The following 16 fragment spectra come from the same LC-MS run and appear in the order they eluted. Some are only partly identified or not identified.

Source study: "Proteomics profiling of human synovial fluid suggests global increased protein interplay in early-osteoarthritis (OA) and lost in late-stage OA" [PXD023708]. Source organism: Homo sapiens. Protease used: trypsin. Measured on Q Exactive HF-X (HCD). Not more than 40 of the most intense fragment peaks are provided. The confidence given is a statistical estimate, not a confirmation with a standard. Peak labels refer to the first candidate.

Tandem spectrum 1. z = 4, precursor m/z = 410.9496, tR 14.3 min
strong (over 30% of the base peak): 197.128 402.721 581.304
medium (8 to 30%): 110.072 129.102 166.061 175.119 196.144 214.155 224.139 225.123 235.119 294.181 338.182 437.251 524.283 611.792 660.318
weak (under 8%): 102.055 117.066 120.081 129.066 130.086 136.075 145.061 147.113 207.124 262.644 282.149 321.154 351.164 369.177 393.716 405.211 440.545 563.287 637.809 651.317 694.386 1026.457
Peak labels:
- y10 2+, 660.318
- y9 2+, 611.792
- y1-H2O, 129.102
- y2, 294.181
- immonium H, 110.072
- y1, 147.113
- immonium F, 120.081
- y1-NH3, 130.086
- y3-H2O, 405.211
- immonium E, 102.055
- y10-H2O 2+, 651.317
- y10 3+, 440.545
Leading candidate: SPHPPEK[Carbamidomethyl]C[Carbamidomethyl]VEEFK
Est. probability: 30%
Other possibilities: none close

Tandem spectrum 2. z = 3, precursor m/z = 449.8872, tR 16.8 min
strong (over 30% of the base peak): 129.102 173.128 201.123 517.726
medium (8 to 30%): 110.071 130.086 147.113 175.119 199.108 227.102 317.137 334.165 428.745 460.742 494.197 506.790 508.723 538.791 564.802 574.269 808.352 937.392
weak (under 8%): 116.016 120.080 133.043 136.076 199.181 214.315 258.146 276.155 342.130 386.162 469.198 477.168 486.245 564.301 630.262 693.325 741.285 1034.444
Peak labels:
- y8 2+, 517.726
- a2, 173.128
- b2, 201.123
- y1-H2O, 129.102
- y6, 808.352
- y7, 937.392
- y9 2+, 574.269
- int(PE-CO), 199.108
- y1, 147.113
- int(PE), 227.102
- y1-NH3, 130.086
- y8-H2O 2+, 508.723
- y7 2+, 469.198
- y8, 1034.444
- y5, 693.325
- int(PED), 342.130
- y2, 276.155
- immonium C(cam), 133.043
- y2-H2O, 258.146
Leading candidate: SLLPEDC[Carbamidomethyl]KEEK
Est. probability: 99%
Other possibilities: none close

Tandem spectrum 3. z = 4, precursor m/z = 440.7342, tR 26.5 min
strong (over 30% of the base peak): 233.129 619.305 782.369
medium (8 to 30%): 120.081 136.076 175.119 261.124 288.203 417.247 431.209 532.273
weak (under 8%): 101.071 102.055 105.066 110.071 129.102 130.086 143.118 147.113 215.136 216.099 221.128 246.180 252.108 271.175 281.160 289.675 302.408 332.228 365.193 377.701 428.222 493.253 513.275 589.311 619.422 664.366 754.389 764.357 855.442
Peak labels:
- immonium F, 120.081
- y1, 147.113
- y6 2+, 428.222
- y1-H2O, 129.102
- immonium H, 110.071
- b4, 493.253
- y8 2+, 513.275
- y6, 855.442
- b3, 365.193
- immonium E, 102.055
- immonium Q, 101.071
- b5-NH3, 589.311
- y5, 754.389
- y5 2+, 377.701
- y2, 332.228
- y1-NH3, 130.086
Leading candidate: LNHQLEGLTFQM[Oxidation]K[Carbamidomethyl]K
Est. probability: 40%
Other possibilities: none close

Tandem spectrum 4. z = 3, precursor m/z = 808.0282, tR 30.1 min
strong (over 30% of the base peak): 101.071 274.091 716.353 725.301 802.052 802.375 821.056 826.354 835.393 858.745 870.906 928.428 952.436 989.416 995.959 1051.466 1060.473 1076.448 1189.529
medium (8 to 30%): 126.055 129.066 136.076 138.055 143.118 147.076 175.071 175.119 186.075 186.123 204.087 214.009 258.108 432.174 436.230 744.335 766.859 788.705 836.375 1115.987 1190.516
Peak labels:
- y9, 1076.448
- y14 2+, 835.393
- y18 2+, 1060.473
- immonium Q, 101.071
- y7, 826.354
- y17 2+, 995.959
- y8, 989.416
- y15 2+, 870.906
- y16 2+, 952.436
- y18-H2O 2+, 1051.466
- y10, 1189.529
- y6, 725.301
- y13 2+, 766.859
- b2, 175.071
- b20-NH3 2+, 1115.987
- y1, 175.119
- a2, 147.076
- y4, 436.230
- int(QE), 258.108
- b4, 432.174
- immonium Y, 136.076
Leading candidate: SSQESYAHGTK[Carbamidomethyl]LSYTC[Carbamidomethyl]EGGFR
Est. probability: 70%
Other possibilities: none close

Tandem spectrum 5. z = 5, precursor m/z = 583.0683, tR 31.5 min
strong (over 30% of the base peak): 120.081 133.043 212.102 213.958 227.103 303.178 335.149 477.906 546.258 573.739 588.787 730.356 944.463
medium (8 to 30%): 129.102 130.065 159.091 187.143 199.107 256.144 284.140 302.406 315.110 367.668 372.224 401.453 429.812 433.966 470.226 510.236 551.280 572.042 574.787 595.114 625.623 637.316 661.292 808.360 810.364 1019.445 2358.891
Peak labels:
- b10 2+, 588.787
- y2, 303.178
- immonium F, 120.081
- y4, 546.258
- a1, 133.043
- int(PN), 212.102
- b12 2+, 730.356
- y6, 808.360
- y8, 1019.445
- y5, 661.292
- y8 2+, 510.236
- int(PW-CO), 256.144
- immonium W, 159.091
- int(PW), 284.140
- b11 2+, 637.316
- b13 2+, 810.364
- int(TP), 199.107
Leading candidate: C[Carbamidomethyl]THK[Carbamidomethyl]GRPGPQPWC[Carbamidomethyl]ATTPNFDQDQR
Est. probability: 20%
Other possibilities: C[Carbamidomethyl]TH[Carbamidomethyl]KGRPGPQPWC[Carbamidomethyl]ATTPNFDQDQR [15%]

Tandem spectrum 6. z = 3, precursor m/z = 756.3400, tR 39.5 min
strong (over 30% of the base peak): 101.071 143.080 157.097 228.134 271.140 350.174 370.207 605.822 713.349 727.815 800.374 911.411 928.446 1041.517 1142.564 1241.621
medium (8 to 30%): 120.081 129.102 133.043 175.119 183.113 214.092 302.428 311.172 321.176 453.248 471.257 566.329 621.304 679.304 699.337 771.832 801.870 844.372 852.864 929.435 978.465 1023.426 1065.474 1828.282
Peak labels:
- immonium Q, 101.071
- b2, 157.097
- y12 2+, 727.815
- b3, 228.134
- y8, 978.465
- b4-H2O, 311.172
- y5, 621.304
- a2, 129.102
- y14 2+, 852.864
- immonium C(cam), 133.043
- immonium F, 120.081
Leading candidate: VGATSFYSTC[Carbamidomethyl]QSNGK[Carboxymethyl]WSNSK
Est. probability: 30%
Other possibilities: none close

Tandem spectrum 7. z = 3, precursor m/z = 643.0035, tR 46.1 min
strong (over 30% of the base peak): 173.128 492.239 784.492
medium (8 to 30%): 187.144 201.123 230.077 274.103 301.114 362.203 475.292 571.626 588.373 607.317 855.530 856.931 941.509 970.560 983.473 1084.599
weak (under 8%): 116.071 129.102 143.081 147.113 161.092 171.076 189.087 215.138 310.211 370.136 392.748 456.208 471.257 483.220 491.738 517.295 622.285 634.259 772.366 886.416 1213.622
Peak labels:
- a2, 187.144
- y8, 941.509
- y14 3+, 571.626
- y14 2+, 856.931
- y8 2+, 471.257
- y4, 517.295
- y1, 147.113
- y1-H2O, 129.102
- b2, 215.138
Leading candidate: TLPEC[Carbamidomethyl]SK[Carbamidomethyl]LPNNVLQEK
Est. probability: 35%
Other possibilities: none close

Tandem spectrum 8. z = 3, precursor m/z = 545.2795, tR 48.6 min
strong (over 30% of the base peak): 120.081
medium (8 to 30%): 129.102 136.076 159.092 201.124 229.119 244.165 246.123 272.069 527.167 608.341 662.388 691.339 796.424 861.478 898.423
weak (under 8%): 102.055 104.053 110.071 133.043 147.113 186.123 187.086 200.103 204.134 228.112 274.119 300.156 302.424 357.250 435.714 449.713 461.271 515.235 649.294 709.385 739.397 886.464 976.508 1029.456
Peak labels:
- immonium F, 120.081
- y1-H2O, 129.102
- y6, 796.424
- y4, 608.341
- b6, 691.339
- y5, 709.385
- immonium E, 102.055
- y1, 147.113
- y3, 461.271
Leading candidate: DKVNSFFSTFK[Carbamidomethyl]EK
Est. probability: 65%
Other possibilities: DKVNSFFSTFKE[Carbamidomethyl]K [10%]

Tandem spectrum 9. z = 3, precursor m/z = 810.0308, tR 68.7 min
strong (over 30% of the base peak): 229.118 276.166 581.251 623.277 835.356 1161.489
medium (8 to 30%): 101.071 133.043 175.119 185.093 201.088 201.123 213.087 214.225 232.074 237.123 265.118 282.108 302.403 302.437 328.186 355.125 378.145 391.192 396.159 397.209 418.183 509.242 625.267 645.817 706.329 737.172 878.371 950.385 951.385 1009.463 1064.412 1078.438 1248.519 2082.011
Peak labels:
- y2, 276.166
- y11 2+, 581.251
- y11, 1161.489
- a2, 237.123
- y6, 706.329
- y8, 878.371
- b2, 265.118
- immonium C(cam), 133.043
- b3, 396.159
- y1, 175.119
- immonium Q, 101.071
- b4, 509.242
- y12, 1248.519
- b3-H2O, 378.145
Leading candidate: TYMLLATEEQSPGEGDGNC[Carbamidomethyl]VTR
Est. probability: 90%
Other possibilities: none close

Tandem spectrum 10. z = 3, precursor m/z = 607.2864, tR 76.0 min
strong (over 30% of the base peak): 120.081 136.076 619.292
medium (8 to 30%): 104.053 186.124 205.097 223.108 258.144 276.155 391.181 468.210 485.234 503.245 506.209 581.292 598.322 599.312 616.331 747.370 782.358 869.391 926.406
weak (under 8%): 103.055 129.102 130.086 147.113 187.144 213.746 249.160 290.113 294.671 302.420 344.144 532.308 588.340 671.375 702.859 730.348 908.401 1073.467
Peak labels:
- immonium F, 120.081
- y5, 619.292
- immonium Y, 136.076
- y8, 926.406
- y4, 506.209
- b5, 616.331
- b5-H2O, 598.322
- y6, 782.358
- b6, 747.370
- y2, 276.155
- immonium M, 104.053
- y3, 391.181
- y7, 869.391
- b4, 503.245
- y2-H2O, 258.144
- b4-H2O, 485.234
- int(FG), 205.097
- y1-H2O, 129.102
- y9, 1073.467
- y8-H2O, 908.401
- y1, 147.113
- y1-NH3, 130.086
- b6-NH3, 730.348
- int(LDD), 344.144
Leading candidate: [Carbamidomethyl]-DTKTLMFGSYLDDEK
Est. probability: 35%
Other possibilities: DTK[Carbamidomethyl]TLMFGSYLDDEK [35%]

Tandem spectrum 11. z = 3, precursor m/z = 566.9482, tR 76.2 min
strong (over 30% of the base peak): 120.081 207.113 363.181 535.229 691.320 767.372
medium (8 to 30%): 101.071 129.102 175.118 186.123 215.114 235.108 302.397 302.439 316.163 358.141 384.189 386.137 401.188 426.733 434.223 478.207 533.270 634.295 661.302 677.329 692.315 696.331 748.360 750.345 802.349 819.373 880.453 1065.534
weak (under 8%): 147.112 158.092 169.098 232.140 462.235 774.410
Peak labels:
- y5, 535.229
- y7, 691.320
- y3, 363.181
- a2, 207.113
- b6, 767.372
- immonium F, 120.081
- immonium Q, 101.071
- y6, 634.295
- y8-NH3, 802.349
- y8-H2O 2+, 401.188
- b2, 235.108
- b7, 880.453
- y8, 819.373
- b5, 696.331
- b9 2+, 533.270
- y1, 175.118
- b6-NH3, 750.345
- y4, 478.207
- b6 2+, 384.189
- b9, 1065.534
- y2-NH3, 215.114
- y1-NH3, 158.092
- int(FK[Carbamidomethyl]E), 462.235
- y2, 232.140
Leading candidate: SFFK[Carbamidomethyl]EALQGVGDMGR
Est. probability: 65%
Other possibilities: SFFKE[Carbamidomethyl]ALQGVGDMGR [5%]

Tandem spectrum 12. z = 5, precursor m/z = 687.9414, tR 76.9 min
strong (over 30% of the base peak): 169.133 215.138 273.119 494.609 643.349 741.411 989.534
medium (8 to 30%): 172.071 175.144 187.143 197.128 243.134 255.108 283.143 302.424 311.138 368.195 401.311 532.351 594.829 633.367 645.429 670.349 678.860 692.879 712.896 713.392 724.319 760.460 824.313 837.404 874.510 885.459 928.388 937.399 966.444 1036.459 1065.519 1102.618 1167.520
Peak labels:
- y13 2+, 741.411
- y13 3+, 494.609
- y11 2+, 643.349
- a2, 215.138
- y12 2+, 692.879
- b2, 243.134
- y7, 885.459
- y5, 633.367
Leading candidate: LESEETMVLEAHDAQGDVPVTVTVHDFPGK[Carbamidomethyl]K
Est. probability: 30%
Other possibilities: none close

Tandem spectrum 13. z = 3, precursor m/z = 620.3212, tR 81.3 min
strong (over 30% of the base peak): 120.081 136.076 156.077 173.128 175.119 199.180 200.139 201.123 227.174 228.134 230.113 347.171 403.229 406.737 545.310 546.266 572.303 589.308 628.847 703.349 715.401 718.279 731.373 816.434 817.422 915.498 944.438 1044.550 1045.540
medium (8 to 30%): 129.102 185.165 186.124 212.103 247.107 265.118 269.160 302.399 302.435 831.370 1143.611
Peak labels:
- y5, 703.349
- y6, 816.434
- a2, 199.180
- y7, 915.498
- y1, 175.119
- y8, 1044.550
- b7, 944.438
- y4, 589.308
- b2, 227.174
- y3, 403.229
Leading candidate: ILDK[Carbamidomethyl]C[Carbamidomethyl]QEVINWLDR
Est. probability: 65%
Other possibilities: ILD[Carbamidomethyl]KC[Carbamidomethyl]QEVINWLDR [5%]

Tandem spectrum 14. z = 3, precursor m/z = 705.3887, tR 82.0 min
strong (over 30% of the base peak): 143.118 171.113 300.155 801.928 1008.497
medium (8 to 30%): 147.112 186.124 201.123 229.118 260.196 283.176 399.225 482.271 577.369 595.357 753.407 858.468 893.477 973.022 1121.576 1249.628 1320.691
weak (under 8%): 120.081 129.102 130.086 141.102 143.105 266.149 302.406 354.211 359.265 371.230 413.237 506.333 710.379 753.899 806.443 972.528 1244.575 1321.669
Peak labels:
- a2, 143.118
- y15 2+, 801.928
- b2, 171.113
- b3, 300.155
- int(VE), 229.118
- y2, 260.196
- y16 2+, 858.468
- b4, 399.225
- y8, 893.477
- int(VE-CO), 201.123
- y1, 147.112
- y14 2+, 753.407
- y5, 577.369
- y18 2+ 13C, 973.022
- y3, 359.265
- y4, 506.333
- immonium F, 120.081
- y1-H2O, 129.102
- y7, 806.443
- y1-NH3, 130.086
- y18 2+, 972.528
- a4, 371.230
Leading candidate: AVEVLPK[Carboxymethyl]AGALNSNDAFVLK
Est. probability: 65%
Other possibilities: none close

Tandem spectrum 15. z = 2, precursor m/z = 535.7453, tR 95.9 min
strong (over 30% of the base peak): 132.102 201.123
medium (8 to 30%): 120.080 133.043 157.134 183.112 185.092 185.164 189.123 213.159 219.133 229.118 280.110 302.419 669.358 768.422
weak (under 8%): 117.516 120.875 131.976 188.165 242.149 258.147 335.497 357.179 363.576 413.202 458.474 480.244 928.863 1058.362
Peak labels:
- a2, 201.123
- y1, 132.102
- y2, 219.133
- b2, 229.118
- immonium F, 120.080
- immonium C(cam), 133.043
- y5, 480.244
- b4-H2O, 413.202
- y3-H2O, 258.147
Leading candidate: DITTC[Carbamidomethyl]FGGSL
Est. probability: 80%
Other possibilities: none close

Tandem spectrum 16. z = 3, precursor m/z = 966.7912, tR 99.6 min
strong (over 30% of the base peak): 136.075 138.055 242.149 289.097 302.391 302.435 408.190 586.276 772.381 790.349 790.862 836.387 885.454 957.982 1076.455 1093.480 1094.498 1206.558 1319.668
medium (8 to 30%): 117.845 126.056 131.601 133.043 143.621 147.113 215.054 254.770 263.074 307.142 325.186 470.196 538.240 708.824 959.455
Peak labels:
- b13 2+, 790.349
- y7, 836.387
- y3, 408.190
- y9, 1093.480
- y10, 1206.558
- b8, 885.454
- y9-NH3, 1076.455
- b5, 586.276
- y11, 1319.668
- b7, 772.381
- int(IQ), 242.149
- immonium Y, 136.075
- int(C[Carbamidomethyl]Q), 289.097
- b12 2+, 708.824
- immonium C(cam), 133.043
- y9-H2O 2+, 538.240
- b4-NH3, 470.196
- y2, 307.142
- y1, 147.113
Leading candidate: DGEK[Carbamidomethyl]VSVLC[Carbamidomethyl]QENYLIQEGEEITC[Carbamidomethyl]K
Est. probability: 30%
Other possibilities: none close